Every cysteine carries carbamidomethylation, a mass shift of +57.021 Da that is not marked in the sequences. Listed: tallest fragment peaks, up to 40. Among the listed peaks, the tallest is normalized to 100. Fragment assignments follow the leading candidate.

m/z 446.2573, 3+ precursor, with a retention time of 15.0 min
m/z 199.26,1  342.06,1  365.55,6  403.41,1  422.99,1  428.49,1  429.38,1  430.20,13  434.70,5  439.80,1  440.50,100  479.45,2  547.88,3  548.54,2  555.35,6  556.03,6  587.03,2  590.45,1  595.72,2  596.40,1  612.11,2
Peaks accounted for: 440.50: precursor-H2O^3, 479.45: y8^2, 547.88: y9^2
Leading candidate: ELHLDNNKLIK
ID confidence: 99%
Molecular formula: C59H101N17O18 | Calculated mass: 1335.7510 Da | Mass error: -0.7 ppm | Explained intensity: 66% | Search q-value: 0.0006 | Taxon: Equus caballus | Neutral mass: 1335.750 Da | Residues the ladder does not order: E1-L2, L4-K11

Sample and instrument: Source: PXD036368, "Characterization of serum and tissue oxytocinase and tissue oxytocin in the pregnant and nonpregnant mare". Sample origin: Equus caballus. Peptides were produced with trypsin as the protease. The instrument in this experiment was Orbitrap Fusion. Low-resolution MS/MS; allow 0.5 m/z on fragment masses.